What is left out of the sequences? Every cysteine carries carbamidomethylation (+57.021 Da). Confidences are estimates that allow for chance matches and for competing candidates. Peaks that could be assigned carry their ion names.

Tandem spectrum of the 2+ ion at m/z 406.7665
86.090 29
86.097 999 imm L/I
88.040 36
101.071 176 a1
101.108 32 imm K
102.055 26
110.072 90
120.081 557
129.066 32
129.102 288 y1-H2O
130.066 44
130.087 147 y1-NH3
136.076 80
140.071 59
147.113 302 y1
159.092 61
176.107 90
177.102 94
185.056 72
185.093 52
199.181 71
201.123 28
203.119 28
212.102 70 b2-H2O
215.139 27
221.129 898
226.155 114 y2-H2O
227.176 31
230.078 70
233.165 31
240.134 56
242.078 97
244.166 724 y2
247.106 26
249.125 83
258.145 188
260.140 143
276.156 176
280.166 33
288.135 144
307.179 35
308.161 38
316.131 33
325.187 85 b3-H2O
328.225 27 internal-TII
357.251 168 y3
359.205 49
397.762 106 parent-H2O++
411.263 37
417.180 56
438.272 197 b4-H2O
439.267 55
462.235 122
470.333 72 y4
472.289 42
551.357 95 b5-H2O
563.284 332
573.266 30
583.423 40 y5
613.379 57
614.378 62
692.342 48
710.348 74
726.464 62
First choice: QTIIIPK (0.99)
Molecular formula: C38H69N9O10; Calculated monoisotopic mass: 811.5167 Da; Bond coverage: 5 of 6; Order not shown by the fragments: Q1-T2

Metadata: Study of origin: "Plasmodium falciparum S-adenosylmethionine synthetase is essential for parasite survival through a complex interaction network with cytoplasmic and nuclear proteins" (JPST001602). The study characterises S-adenosylmethionine synthetase (PfSAMS) of Plasmodium falciparum with a conditional knockdown and proximity-dependent biotin identification (BioID). Parasite lines expressing PfSAMS fused to GFP-BirA were biotin-labelled, and biotinylated proteins from schizonts or gametocytes were enriched on streptavidin and compared with controls to define the PfSAMS interaction network. Sample details: organism: Plasmodium falciparum; strain: NF54; extract: streptavidin pull-down of biotinylated proteins; method: nanoLC-MS/MS Orbitrap Exploris 480 DDA positive mode. Protease: trypsin. Fragmentation = HCD.